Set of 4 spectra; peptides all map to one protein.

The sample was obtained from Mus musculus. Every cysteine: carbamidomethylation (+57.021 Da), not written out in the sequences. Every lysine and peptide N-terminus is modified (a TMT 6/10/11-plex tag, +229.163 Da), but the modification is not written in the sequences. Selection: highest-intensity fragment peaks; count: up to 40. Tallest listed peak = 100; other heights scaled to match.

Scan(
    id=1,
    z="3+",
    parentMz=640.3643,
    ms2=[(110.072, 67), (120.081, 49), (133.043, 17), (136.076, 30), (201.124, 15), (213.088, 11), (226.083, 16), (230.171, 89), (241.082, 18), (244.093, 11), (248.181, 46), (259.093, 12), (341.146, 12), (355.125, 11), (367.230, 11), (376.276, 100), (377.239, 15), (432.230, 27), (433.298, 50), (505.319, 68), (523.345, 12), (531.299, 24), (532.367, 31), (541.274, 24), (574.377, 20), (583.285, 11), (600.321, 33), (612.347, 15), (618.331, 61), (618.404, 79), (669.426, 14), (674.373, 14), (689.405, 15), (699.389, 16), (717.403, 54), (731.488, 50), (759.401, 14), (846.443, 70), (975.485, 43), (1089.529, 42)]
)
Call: SN(+0.98)VSVEENVILEK (confidence 99%)
Marked peaks:
y1 376.276
intact tag 230.171
y3 618.404
b6 846.443
y2 505.319
b4 618.331
b5 717.403
y4 731.488
b7 975.485
b8 1089.529
b4-H2O 600.321
b2 432.230
b3 531.299
EE-H2O internal 241.082
EN-H2O internal 226.083
b5-H2O 699.389
a5 689.405
EE internal 259.093
EN internal 244.093

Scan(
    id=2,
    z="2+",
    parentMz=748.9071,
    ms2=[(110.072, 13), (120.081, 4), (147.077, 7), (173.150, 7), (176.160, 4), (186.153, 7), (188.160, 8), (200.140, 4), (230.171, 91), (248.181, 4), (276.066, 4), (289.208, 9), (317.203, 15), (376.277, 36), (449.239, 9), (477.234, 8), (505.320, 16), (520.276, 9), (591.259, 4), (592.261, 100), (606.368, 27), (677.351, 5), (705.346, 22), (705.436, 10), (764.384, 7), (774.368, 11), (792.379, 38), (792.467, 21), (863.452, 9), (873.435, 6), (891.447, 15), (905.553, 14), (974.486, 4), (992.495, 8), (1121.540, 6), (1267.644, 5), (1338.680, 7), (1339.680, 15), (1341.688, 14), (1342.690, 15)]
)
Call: SCN(+0.98)ISVTEK (confidence 99%)
Marked peaks:
b3 592.261
intact tag 230.171
b5 792.379
y1 376.277
y3 606.368
b4 705.346
y5 792.467
y2 505.320
b6 891.447
b1 317.203
y6 905.553
b5-H2O 774.368
y4 705.436
a2 449.239
a6 863.452
a1 289.208
b2 477.234
b7 992.495
a5 764.384
b6-H2O 873.435
b8 1121.540
a4 677.351
CN(+0.98) internal 276.066
b7-H2O 974.486

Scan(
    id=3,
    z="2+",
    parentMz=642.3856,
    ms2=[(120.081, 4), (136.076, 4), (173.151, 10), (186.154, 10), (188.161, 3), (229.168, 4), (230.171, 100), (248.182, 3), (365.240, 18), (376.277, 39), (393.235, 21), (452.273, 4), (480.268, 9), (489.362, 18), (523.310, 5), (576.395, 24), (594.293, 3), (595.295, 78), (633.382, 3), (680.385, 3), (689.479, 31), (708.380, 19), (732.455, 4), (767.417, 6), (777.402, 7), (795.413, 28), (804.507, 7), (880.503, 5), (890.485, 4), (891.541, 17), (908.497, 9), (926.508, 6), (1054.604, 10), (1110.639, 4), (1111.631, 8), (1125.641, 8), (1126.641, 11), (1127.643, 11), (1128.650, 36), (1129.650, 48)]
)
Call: YSN(+0.98)LSLK (confidence 99%)
Marked peaks:
intact tag 230.171
b3 595.295
y1 376.277
y4 689.479
b5 795.413
y3 576.395
b1 393.235
b4 708.380
a1 365.240
y2 489.362
y6 891.541
b2 480.268
b6 908.497
y5 804.507
b5-H2O 777.402
a5 767.417
a6 880.503
a2 452.273
b6-H2O 890.485
imm(Y) 136.076
a4 680.385
precursor-H2O 2+ 633.382

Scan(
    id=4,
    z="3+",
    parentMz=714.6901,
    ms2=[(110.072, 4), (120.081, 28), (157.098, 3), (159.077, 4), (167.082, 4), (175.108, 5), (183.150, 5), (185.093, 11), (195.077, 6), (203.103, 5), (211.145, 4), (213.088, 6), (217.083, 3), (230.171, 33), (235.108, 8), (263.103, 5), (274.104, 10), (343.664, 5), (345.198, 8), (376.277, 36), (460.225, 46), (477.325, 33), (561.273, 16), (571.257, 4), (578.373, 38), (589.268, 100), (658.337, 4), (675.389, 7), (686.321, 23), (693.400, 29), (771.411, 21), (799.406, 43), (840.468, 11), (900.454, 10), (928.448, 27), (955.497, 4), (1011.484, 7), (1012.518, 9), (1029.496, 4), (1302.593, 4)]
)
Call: DDEPLETTGDFN(+0.98)TTK (confidence 99%)
Marked peaks:
b3 589.268
b2 460.225
b5 799.406
y3 578.373
y1 376.277
y2 477.325
intact tag 230.171
y4 693.400
imm(F) 120.081
b6 928.448
b4 686.321
a5 771.411
a3 561.273
TT-H2O internal 185.093
y5 840.468
TGD internal 274.104
a6 900.454
y7 1012.518
b1 345.198
DF-CO internal 235.108
y4-H2O 675.389
b7-H2O 1011.484
DF internal 263.103
PL-CO internal 183.150
TT internal 203.103
TT-CO internal 175.108
TG internal 159.077
b10 1302.593
b7 1029.496
PL internal 211.145
y6 955.497
b3-H2O 571.257
N(+0.98)T internal 217.083

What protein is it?
Embigin (Emb, P21995).

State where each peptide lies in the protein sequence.
YSNLSLK (53-59), SCNISVTEK (60-68), SNVSVEENVILEK (69-81), DDEPLETTGDFNTTK (107-121).

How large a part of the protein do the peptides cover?
13% of the protein: 44 of 330 residues.